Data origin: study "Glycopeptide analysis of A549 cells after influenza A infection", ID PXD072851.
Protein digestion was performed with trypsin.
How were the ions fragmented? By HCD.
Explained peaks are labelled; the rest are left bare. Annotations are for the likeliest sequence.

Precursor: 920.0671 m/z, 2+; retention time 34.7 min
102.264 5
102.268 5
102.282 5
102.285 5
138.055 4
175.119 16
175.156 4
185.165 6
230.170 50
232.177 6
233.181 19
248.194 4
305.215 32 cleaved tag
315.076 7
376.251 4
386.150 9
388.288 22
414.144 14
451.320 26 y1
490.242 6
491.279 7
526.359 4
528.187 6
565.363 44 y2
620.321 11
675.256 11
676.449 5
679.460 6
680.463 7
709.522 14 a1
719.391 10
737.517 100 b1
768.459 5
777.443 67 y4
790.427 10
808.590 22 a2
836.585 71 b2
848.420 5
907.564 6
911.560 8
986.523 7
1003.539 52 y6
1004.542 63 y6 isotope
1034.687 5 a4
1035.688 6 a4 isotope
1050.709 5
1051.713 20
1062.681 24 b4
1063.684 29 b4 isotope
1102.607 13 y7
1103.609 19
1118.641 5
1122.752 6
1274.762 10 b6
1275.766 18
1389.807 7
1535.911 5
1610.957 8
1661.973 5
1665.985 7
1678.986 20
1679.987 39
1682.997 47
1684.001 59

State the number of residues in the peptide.
It has 8 residues.

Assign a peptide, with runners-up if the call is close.
[TMTpro]-K[TMTpro]VPEPDNK[TMTpro], fairly confident, 95%

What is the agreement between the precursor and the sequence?
Error in ppm: +6.1 (calculated m/z 920.0614).